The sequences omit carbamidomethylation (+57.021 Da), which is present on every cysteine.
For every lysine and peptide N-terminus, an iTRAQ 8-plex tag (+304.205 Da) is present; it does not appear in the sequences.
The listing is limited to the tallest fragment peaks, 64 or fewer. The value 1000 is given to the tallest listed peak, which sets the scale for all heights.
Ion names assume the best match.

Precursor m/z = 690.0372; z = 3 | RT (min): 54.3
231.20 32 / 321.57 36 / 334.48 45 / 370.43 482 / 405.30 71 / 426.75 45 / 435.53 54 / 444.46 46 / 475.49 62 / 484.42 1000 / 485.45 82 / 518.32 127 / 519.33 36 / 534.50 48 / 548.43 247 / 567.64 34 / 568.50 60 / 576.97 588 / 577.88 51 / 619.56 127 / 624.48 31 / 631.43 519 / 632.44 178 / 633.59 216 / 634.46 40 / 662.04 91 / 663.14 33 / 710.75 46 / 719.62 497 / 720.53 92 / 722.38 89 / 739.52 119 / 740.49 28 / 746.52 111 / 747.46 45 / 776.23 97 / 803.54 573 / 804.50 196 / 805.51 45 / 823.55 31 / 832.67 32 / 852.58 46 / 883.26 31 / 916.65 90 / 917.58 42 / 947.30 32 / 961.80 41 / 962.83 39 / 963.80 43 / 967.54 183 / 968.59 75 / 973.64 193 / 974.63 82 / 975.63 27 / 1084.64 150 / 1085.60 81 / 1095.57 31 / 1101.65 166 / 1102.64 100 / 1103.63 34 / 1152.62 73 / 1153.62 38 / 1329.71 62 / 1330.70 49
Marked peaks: 405.30 y(3) +TER, 518.32 y(4) +L, 631.43 y(5) +L, 746.52 y(6) +D, 803.54 y(7) +G, 916.65 y(8) +L, 973.64 y(9) +G, 1101.65 y(10) +Q, 1329.71 y(12) +LD, 624.48 b(2) +RY, 739.52 b(3) +D, 370.43 b(3)++, 852.58 b(4) +L, 967.54 b(5) +D, 484.42 b(5)++, 1095.57 b(6) +Q, 548.43 b(6)++, 1152.62 b(7) +G, 576.97 b(7)++, 633.59 b(8)++ +L, 662.04 b(9)++ +G, 719.62 b(10)++ +D, 776.23 b(11)++ +L, 832.67 b(12)++ +L, 883.26 b(13)++ +T, 1084.64 y(10)-NH3, 722.38 b(3)-NH3, 823.55 b(12)-H2O++, 519.33 y(4) iso1, 632.44 y(5) iso1, 740.49 b(3) iso1, 747.46 y(6) iso1, 917.58 y(8) iso1, 968.59 b(5) iso1, 974.63 y(9) iso1, 1085.60 y(10)-NH3 iso1, 1102.64 y(10) iso1, 1153.62 b(7) iso1, 1330.70 y(12) iso1
Proposed peptides:
1) RYDLDQGLGDLLTER	secure
Modified residues: only the fixed ones
Monoisotopic mass: 2067.0903 Da
Backbone bonds with an ion: 12 of 14
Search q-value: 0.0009
Neutral mass: 2067.090 Da

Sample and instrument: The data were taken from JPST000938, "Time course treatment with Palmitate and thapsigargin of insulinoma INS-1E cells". organism=Rattus rattus. Experimental condition: material: INS-1E insulinoma cells; strain: INS-1E. Peptides were generated by digestion with trypsin. Spectra were recorded on LTQ Orbitrap Velos using CID fragmentation. The fragment scans are low resolution (about ±0.5 m/z).